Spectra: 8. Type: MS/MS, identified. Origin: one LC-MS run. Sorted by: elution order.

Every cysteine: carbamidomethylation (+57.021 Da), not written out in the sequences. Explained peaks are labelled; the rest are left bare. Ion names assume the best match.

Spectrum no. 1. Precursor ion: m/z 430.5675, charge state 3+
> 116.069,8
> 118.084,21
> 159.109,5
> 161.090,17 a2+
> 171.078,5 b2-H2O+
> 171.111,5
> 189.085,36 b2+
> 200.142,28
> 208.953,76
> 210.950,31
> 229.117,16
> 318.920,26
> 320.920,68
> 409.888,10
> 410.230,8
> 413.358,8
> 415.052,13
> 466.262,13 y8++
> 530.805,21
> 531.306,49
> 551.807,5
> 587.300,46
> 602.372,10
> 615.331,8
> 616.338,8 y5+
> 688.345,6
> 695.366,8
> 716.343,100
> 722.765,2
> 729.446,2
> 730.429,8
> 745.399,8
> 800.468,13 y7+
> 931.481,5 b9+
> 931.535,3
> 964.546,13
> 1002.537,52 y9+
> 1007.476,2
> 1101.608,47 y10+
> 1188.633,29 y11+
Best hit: TSVAMALEKPSR (0.99)
Precursor error: -0.2 ppm
Share of listed intensity explained: 27%
Bond coverage: 7 of 11
Residues the ladder does not order: A6-L7, E8-K9, P10-R12

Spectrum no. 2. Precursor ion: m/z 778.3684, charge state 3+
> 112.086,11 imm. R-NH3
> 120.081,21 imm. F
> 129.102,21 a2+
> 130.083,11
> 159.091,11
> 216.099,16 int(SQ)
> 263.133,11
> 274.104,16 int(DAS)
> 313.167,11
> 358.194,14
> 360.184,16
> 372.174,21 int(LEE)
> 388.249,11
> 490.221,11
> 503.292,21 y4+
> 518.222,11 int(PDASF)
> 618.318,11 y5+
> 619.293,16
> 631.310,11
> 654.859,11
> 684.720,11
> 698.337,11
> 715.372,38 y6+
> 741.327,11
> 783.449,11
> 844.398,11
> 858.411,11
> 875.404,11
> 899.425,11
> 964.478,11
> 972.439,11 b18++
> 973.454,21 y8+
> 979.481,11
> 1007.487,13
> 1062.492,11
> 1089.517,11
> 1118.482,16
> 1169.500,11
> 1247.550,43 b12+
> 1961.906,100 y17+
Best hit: GVSQPDASFKDDLEEPDLQSR (0.90)
Precursor error: +0.6 ppm
Share of listed intensity explained: 55%
Bond coverage: 7 of 20
Residues the ladder does not order: G1-Q4, P5-D12, Q19-R21

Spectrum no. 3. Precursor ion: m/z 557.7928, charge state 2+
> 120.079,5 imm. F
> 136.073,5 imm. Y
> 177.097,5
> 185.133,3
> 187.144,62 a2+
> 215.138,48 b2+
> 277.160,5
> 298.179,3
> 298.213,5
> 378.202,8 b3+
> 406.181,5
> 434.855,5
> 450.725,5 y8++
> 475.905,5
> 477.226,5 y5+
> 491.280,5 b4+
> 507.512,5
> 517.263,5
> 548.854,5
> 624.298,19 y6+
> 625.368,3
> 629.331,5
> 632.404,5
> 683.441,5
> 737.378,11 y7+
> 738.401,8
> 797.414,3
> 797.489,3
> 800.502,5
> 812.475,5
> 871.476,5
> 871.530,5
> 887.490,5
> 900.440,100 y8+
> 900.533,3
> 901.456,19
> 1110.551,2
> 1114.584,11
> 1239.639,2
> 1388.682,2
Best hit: TIYLFAGSDK (0.90)
Precursor error: +0.4 ppm
Share of listed intensity explained: 64%
Bond coverage: 4 of 9
Residues the ladder does not order: T1-I2, A6-K10

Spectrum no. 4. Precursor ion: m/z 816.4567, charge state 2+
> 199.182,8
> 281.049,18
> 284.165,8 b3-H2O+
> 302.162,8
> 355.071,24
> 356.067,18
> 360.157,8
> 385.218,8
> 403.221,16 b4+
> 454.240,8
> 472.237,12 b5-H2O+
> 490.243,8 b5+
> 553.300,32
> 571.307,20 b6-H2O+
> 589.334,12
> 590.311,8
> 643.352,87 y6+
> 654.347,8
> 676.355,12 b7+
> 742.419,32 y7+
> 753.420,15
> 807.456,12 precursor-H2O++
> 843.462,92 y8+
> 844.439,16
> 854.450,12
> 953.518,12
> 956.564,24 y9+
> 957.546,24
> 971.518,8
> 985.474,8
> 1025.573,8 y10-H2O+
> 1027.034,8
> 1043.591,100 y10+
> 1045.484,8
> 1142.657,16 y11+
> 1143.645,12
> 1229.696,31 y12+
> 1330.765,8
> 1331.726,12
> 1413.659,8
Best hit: STLTSVSLTVPISNGR (0.90)
Precursor error: +6.0 ppm
Share of listed intensity explained: 61%
Bond coverage: 7 of 15
Residues the ladder does not order: S1-T4, P11-R16

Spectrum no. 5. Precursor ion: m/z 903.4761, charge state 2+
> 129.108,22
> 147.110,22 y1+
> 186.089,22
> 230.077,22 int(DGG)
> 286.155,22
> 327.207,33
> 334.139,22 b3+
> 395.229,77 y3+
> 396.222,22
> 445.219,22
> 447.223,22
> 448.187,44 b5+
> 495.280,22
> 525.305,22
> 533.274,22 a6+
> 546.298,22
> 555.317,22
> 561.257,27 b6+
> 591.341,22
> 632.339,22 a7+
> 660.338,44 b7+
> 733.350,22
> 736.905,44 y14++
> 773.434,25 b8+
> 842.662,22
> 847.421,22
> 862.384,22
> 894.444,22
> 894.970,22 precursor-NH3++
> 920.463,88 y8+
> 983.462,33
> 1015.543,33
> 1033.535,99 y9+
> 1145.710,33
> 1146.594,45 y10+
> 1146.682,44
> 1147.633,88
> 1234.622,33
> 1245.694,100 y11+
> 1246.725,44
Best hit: AFDGGIVIITHSAEFTK (0.99)
Precursor error: +0.9 ppm
Share of listed intensity explained: 51%
Bond coverage: 8 of 16
Residues the ladder does not order: A1-D3, T10-E14, F15-T16

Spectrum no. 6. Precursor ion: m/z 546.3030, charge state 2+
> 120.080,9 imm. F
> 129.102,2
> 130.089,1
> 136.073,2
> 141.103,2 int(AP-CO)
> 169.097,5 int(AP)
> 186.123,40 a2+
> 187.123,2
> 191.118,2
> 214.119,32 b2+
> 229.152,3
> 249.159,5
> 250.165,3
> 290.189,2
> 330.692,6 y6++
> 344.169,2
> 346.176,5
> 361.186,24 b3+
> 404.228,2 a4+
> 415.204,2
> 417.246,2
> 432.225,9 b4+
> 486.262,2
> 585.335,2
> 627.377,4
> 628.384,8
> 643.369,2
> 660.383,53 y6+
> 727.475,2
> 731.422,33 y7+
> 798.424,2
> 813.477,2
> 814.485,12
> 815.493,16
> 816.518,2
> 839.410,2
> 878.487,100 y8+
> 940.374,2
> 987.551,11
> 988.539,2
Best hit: NVFAPAFGLR (0.90)
Precursor error: -0.8 ppm
Share of listed intensity explained: 76%
Bond coverage: 3 of 9
Residues the ladder does not order: N1-V2, P5-R10

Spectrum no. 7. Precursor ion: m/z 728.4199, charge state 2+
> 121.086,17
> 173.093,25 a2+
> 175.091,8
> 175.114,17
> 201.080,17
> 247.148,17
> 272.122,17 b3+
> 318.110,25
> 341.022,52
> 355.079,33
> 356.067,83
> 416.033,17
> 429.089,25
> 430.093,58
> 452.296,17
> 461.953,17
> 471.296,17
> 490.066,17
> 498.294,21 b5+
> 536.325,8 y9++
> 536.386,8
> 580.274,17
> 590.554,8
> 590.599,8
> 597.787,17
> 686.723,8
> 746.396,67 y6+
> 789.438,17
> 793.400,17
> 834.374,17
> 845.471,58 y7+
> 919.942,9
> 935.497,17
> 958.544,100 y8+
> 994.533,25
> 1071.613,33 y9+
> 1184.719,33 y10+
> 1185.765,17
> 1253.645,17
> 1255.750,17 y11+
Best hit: EAALILVQQMAIR (0.98)
Precursor error: -1.8 ppm
Share of listed intensity explained: 37%
Bond coverage: 6 of 12
Residues the ladder does not order: E1-A2, Q8-R13

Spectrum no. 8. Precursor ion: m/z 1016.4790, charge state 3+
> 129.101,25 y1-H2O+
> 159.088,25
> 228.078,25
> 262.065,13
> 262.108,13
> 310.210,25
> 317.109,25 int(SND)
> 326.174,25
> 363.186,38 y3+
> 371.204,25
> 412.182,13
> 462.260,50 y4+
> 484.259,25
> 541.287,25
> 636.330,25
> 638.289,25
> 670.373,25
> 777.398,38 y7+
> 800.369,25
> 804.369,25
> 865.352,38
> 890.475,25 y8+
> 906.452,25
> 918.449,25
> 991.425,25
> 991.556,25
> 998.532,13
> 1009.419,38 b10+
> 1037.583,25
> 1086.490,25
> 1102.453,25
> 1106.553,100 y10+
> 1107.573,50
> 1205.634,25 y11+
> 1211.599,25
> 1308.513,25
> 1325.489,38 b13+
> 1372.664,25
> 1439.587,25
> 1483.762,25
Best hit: FASSGSDDELSNDLQYLVDTLSEVVSEK (0.90)
Precursor error: +0.3 ppm
Share of listed intensity explained: 35%
Bond coverage: 8 of 27
Residues the ladder does not order: F1-L10, S11-D13, L14-L17, D19-T20, S22-V24, S26-K28

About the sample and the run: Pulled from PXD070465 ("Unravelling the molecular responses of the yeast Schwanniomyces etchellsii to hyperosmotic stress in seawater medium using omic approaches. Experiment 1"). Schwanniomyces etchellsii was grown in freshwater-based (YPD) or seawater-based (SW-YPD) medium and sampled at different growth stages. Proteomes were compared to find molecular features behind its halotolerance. The sample: organism: Schwanniomyces etchellsii; strain: CECT 11406; material: yeast cells. Digestion enzyme: trypsin. The peptides were measured on TripleTOF 6600+.